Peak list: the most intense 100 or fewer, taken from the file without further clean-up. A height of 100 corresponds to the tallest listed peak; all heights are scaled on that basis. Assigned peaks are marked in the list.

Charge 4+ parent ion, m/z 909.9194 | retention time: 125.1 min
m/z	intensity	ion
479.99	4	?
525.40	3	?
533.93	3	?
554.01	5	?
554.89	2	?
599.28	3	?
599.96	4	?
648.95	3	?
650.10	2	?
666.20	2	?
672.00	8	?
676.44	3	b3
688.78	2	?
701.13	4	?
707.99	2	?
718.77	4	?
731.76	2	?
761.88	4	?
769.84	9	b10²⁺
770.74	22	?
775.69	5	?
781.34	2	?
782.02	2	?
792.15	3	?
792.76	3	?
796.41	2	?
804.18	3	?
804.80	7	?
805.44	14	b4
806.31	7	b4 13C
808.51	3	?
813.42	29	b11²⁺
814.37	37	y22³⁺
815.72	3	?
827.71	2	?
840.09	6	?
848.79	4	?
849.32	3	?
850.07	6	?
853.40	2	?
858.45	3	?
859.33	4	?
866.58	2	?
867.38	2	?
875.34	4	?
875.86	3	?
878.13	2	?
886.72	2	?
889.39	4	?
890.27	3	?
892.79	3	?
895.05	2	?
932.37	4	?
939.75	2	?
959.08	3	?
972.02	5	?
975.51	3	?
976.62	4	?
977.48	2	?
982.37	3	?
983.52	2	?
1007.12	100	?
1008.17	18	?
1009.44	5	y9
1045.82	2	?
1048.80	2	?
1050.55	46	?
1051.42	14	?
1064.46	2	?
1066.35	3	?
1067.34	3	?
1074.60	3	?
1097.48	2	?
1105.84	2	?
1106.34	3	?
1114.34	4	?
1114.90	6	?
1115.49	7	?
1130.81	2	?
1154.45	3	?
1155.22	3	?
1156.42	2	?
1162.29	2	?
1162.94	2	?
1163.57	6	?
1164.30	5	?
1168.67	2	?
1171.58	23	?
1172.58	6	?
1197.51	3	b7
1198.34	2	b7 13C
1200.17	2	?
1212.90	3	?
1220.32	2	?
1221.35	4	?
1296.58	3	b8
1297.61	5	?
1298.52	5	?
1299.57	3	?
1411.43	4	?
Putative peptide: (tmtpro)-EELETC(cam)MVNQSPGC(cam)PDYSILSFMGAFHGR - 90%
Formula: C150[13C]7H239N39[15N]2O50S4 | Calculated monoisotopic mass: 3635.6478 Da | Mass error: +0.2 ppm | Share of listed intensity explained: 18% | Backbone bonds with an ion: 7 of 28 | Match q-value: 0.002 | Protein match: 4-aminobutyrate aminotransferase, mitochondrial (Abat, P61922)

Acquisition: This one is from Mus musculus. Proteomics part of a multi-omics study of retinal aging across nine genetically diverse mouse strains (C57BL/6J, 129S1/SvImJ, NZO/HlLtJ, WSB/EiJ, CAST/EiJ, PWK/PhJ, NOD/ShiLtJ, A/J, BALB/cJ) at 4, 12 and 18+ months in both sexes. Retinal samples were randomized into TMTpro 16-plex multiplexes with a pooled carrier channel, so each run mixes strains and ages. Sample conditions: material: retina; mixed conditions: nine mouse strains at 4, 12 and 18 months, both sexes, plus pooled carrier channel. Enzymatic digestion was performed using trypsin. Acquired on Orbitrap Eclipse with CID. Fragment masses are of low resolution, good to about 0.5 m/z.